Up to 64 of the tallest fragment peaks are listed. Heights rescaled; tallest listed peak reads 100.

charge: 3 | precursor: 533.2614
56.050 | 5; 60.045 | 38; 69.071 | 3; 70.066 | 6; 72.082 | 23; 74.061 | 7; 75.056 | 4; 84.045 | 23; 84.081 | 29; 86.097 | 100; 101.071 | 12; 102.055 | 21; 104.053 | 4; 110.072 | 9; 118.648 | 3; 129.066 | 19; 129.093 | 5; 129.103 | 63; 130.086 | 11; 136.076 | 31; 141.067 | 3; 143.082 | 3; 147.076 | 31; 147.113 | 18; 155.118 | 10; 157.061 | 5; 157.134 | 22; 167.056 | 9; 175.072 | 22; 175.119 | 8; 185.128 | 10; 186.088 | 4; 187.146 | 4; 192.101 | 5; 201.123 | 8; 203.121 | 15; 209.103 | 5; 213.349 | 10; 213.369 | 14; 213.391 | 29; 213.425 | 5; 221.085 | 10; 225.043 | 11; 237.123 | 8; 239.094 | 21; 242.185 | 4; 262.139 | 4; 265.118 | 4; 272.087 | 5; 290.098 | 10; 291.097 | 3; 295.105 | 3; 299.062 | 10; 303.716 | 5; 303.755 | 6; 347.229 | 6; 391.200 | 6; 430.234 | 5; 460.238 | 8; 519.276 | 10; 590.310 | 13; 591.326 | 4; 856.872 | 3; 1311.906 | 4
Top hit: SSDIKYEGQAGDSLK
How sure: good, 90%
Runners-up: -
Mods: none | Formula: C67H108N18O27 | Intensity explained: 56% | Residues whose order the peaks leave open: I4-Q9, G11-D12, S13-L14
Peaks accounted for: y1 (147.11), y1++ (74.06), y3 (347.23), y5 (519.28), y6 (590.31), b2 (175.07), b3 (290.10), y1-H2O (129.10), y1-NH3 (130.09), y2-H2O (242.19), b2-H2O (157.06), b3-H2O (272.09), a1 (60.05), a2 (147.08), imm(E-H2O) (84.05), imm(K-NH3) (84.08), imm(L/I) (86.10), imm(Q) (101.07), imm(E) (102.06), imm(Y) (136.08)

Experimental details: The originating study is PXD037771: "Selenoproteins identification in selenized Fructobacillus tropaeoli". This sample is of Fructobacillus tropaeoli origin. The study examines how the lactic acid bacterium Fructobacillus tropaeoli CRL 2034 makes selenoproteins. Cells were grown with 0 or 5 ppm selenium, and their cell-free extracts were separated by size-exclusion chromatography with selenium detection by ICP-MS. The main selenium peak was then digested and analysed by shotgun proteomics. Conditions of this sample: strain: CRL 2034; material: cell-free extract; medium: MRSf; time: 24 h growth; extract: size-exclusion chromatography selenium peak fraction, trypsin digest. Protein digestion was performed with trypsin. How were the spectra acquired? On Q Exactive HF, using HCD.